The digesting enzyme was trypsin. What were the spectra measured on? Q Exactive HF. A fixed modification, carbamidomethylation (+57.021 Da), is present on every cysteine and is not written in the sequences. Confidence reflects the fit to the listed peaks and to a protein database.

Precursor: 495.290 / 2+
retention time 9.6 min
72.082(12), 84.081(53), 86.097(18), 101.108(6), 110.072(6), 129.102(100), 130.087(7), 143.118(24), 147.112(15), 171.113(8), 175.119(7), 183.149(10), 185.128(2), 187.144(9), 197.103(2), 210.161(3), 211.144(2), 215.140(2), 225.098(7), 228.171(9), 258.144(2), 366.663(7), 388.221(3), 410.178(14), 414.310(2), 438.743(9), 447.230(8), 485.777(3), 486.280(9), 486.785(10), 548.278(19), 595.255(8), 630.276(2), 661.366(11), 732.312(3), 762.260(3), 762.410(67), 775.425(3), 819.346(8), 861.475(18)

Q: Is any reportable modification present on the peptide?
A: No, none.

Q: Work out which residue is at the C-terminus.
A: Arginine [R].

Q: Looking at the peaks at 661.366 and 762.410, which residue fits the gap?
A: The interval measures 101.044 and matches threonine (T), residue mass 101.048.

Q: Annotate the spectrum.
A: y7+ at 762.410, imm K-NH3 at 84.081, y5+ at 548.278, y8+ at 861.475, imm L/I at 86.097, imm V at 72.082, y6+ at 661.366, prec-H2O++ M+1 at 486.785, b2+ at 228.171, prec-H2O++ at 486.280, y4+ at 447.230, y1+ at 175.119, a1+ at 101.108, b2-H2O+ at 210.161, b2-NH3+ at 211.144

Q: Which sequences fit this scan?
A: KVTITGSQR
P(correct): 99%

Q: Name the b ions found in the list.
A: b2.

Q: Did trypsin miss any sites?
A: The enzyme failed to cut after K1, giving a count of 1.